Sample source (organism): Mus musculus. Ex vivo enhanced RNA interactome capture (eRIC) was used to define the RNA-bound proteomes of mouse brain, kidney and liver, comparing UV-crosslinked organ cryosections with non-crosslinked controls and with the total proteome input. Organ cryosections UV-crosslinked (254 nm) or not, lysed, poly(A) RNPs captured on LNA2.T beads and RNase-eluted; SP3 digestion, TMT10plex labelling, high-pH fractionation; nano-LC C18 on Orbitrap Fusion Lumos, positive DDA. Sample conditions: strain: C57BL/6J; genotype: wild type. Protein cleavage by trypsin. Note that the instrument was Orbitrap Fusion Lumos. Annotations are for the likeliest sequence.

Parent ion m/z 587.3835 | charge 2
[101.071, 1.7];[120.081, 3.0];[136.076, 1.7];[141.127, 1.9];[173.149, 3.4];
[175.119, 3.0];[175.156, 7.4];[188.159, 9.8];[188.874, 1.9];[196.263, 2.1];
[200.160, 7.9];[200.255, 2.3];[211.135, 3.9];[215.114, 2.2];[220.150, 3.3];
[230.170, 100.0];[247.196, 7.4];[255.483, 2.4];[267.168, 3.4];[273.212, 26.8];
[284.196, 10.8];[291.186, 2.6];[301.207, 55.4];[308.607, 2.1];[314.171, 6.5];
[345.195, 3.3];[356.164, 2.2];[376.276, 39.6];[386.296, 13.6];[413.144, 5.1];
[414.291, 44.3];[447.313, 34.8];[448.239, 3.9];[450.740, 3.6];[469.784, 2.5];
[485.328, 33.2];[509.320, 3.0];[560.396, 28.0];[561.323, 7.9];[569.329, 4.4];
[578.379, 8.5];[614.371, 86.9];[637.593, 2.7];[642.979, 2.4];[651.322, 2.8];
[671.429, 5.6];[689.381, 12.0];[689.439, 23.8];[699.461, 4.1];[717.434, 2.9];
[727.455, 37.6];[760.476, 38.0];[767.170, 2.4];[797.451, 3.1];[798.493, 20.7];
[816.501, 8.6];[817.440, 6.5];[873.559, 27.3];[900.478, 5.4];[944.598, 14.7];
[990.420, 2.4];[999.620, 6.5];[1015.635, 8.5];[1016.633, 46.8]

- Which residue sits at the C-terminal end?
  The residue is lysine (K).

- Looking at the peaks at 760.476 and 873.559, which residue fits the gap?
  Here the gap is 113.083, a match for leucine or isoleucine (L/I) with its residue mass of 113.084.

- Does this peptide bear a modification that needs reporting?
  Yes, the peptide is modified: a TMT 6/10/11-plex tag on the N-terminus and a TMT 6/10/11-plex tag on K7.

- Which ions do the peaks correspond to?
  376.28: y1 | 447.31: y2 | 560.40: y3 | 689.44: y4 | 760.48: y5 | 873.56: y6 | 301.21: b1 | 414.29: b2 | 485.33: b3 | 614.37: b4 | 727.46: b5 | 798.49: b6 | 671.43: y4-H2O | 273.21: a1 | 386.30: a2 | 699.46: a5 | 578.38: precursor-H2O²⁺ | 314.17: internal LAE | 230.17: intact tag

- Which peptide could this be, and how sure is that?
  (tmt)-ALAEIAK(tmt) (very high)

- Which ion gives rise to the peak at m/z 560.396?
  That peak, m/z 560.396, is y3: the last 3 residues (IAK), charge 1+.

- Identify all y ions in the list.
  y1, y2, y3, y4, y5 and y6.

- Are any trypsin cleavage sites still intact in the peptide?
  None.